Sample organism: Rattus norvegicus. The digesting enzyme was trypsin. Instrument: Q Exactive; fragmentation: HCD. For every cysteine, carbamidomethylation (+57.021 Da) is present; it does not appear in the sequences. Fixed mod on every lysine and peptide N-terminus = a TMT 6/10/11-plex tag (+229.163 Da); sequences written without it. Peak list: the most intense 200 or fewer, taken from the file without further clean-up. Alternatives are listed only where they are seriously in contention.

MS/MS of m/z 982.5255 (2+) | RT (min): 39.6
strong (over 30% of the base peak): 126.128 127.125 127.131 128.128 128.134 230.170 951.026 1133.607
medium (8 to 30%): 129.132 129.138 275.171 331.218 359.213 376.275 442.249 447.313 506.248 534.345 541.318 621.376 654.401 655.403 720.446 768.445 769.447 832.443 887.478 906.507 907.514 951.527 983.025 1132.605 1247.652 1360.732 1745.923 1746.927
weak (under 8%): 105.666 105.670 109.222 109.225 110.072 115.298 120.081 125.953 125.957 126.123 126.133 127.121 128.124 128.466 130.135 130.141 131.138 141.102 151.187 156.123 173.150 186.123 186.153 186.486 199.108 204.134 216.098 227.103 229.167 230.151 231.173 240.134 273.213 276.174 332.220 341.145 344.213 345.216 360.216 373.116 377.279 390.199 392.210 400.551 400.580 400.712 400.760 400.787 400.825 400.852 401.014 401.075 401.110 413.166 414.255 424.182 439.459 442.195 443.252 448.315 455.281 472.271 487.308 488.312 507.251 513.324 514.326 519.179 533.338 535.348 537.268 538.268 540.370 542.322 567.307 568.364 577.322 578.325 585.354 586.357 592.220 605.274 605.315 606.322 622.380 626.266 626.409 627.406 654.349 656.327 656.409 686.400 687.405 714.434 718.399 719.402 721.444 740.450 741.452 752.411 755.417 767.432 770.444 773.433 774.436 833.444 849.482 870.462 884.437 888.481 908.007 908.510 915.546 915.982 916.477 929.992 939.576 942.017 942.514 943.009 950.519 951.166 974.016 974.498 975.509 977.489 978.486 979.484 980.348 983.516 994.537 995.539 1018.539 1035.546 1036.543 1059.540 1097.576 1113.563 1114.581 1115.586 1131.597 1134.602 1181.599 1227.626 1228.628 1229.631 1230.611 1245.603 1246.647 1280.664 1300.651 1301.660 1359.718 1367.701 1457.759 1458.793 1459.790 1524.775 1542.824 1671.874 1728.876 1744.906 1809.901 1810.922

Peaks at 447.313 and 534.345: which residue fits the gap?
Spacing 87.032 -> serine (S), residue mass 87.032.

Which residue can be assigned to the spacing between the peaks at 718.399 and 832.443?
Spacing 114.044 -> asparagine (N), residue mass 114.043.

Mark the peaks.
127.131 reporter
126.128 reporter
127.125 reporter
128.128 reporter
230.170 whole tag
128.134 reporter
768.445 b5-64
1132.605 y9
376.275 y1
541.318 b3-64
359.213 b1
769.447 b5-64 isotope
621.376 y4
654.401 b4-64
129.132 reporter
442.249 b2-64
906.507 y7
447.313 y2
129.138 reporter
832.443 b5
720.446 y5
506.248 b2
331.218 a1
907.514 y7 isotope
534.345 y3
655.403 b4-64 isotope
605.315 b3
833.444 b5 isotope
130.135 reporter
1246.647 y10
542.322 b3-64 isotope
718.399 b4
577.322 a3
622.380 y4 isotope
130.141 reporter
606.322 b3 isotope
377.279 y1 isotope
721.444 y5 isotope
1115.586 y9-17
231.173 whole tag isotope
535.348 y3 isotope
719.402 b4 isotope
443.252 b2-64 isotope
360.216 b1 isotope
950.519 prec-64^2
507.251 b2 isotope
994.537 b7-64
578.325 a3 isotope
131.138 reporter
1035.546 y8
341.145 NPE internal
413.166 PEGE internal
448.315 y2 isotope
908.510 y7 2nd isotope
849.482 y6
1458.793 y12
1036.543 y8 isotope
656.409 b4-64 2nd isotope
332.220 a1 isotope
1229.631 y10-18 isotope
770.444 b5-64 2nd isotope
127.121 reporter
974.016 prec-17^2
1228.628 y10-18
128.124 reporter
1524.775 b13-64
126.133 reporter
126.123 reporter

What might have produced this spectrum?
EM[+15.9949]VLNPEGEVSSAK
Confidence: almost certain

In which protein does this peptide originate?
RNA-binding protein 12 (Rbm12, A0A9K3Y8G9), residues 530 to 543.